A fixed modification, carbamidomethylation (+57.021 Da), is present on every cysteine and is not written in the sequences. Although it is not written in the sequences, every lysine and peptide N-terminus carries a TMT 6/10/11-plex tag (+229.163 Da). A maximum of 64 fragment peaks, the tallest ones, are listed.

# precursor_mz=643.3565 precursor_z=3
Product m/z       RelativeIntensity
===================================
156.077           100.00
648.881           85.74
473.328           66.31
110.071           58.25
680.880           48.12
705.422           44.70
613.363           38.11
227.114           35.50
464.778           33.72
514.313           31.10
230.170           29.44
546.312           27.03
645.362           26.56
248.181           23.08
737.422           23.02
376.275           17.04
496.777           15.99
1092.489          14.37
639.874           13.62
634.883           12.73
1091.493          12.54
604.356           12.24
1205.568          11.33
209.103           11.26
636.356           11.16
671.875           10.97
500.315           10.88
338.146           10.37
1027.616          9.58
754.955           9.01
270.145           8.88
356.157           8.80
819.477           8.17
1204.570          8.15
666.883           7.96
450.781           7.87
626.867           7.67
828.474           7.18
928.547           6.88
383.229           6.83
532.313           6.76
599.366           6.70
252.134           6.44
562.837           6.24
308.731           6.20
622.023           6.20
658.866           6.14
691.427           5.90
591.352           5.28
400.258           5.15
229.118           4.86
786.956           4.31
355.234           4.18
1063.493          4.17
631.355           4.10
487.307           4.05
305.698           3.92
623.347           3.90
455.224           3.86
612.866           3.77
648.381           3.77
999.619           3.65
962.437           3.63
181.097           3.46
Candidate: M[+15.9949]KEEVPTALVEAH
Reliability: firm
Chemical formula: C79[13C]8H144N18[15N]2O26S
Precursor error: -0.7 ppm
Fragment assignments: imm(H) 110.071; y1 156.077; y2-18 209.103; y2 227.114; cleaved tag 230.170; int. PTA-18 252.134; int. PTA 270.145; y3-18 338.146; y3 356.157; int. PTAL 383.229; y4 455.224; b4^2+ 496.777; b5^2+ 546.312; p-64^3+ 622.023; b7-18^2+ 636.356; b7^2+ 645.362; b8-18^2+ 671.875; b8^2+ 680.880; b9^2+ 737.422; b10^2+ 786.956; b4-64 928.547; b5-64 1027.616

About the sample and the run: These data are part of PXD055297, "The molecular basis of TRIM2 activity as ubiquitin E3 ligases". Species in the dataset: Homo sapiens and Mus musculus. Recorded for this sample: method: TMT isobaric labelling, high pH reversed-phase fractionation, nanoLC-MS/MS DDA; fraction: fraction 11. Protease: trypsin. Precursors were fragmented using HCD.